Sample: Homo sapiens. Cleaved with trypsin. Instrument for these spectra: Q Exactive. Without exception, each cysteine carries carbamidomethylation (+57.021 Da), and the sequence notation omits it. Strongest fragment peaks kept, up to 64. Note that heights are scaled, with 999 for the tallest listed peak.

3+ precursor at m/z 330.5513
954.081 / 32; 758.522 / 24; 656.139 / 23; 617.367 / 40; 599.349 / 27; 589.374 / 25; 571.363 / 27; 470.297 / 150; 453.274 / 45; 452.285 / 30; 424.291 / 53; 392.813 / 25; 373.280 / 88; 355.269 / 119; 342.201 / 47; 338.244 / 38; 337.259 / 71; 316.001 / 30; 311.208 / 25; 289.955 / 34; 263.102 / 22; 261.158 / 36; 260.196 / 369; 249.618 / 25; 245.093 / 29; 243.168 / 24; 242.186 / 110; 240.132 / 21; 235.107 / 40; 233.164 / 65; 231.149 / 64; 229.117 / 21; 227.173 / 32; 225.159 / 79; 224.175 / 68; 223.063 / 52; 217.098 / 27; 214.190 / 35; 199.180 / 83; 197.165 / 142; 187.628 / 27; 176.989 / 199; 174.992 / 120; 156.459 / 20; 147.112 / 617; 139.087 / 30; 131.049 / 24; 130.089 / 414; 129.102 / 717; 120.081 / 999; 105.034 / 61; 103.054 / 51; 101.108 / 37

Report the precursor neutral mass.
988.632 Da, from (m/z − 1.00728) × 3.

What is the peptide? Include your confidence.
* KLLDFILK (highly likely, 95%)
* KLLDFLIK (less likely, 5%)

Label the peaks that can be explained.
101.108 -> a1, 120.081 -> immonium F, 129.102 -> y1-H2O, 130.089 -> y1-NH3, 147.112 -> y1, 199.180 -> internal LL-CO, 214.190 -> a2, 224.175 -> b2-H2O, 225.159 -> b2-NH3, 227.173 -> internal LL, 229.117 -> internal LD, 233.164 -> internal FI-CO, 235.107 -> internal DF-CO, 242.186 -> b2, 243.168 -> y2-NH3, 260.196 -> y2, 261.158 -> internal FI, 263.102 -> internal DF, 337.259 -> b3-H2O, 338.244 -> b3-NH3, 342.201 -> internal LLD, 355.269 -> b3, 373.280 -> y3, 452.285 -> b4-H2O, 453.274 -> b4-NH3, 470.297 -> b4, 589.374 -> a5, 599.349 -> b5-H2O, 617.367 -> b5

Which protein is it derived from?
Nuclear pore complex protein Nup205 (NUP205, Q92621), residues 1402 to 1409; the same sequence is also encoded elsewhere (other genes: 1).

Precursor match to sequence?
Error in ppm: 0.0 (calculated m/z 330.5513).

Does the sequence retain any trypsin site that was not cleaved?
n = 1; after K1.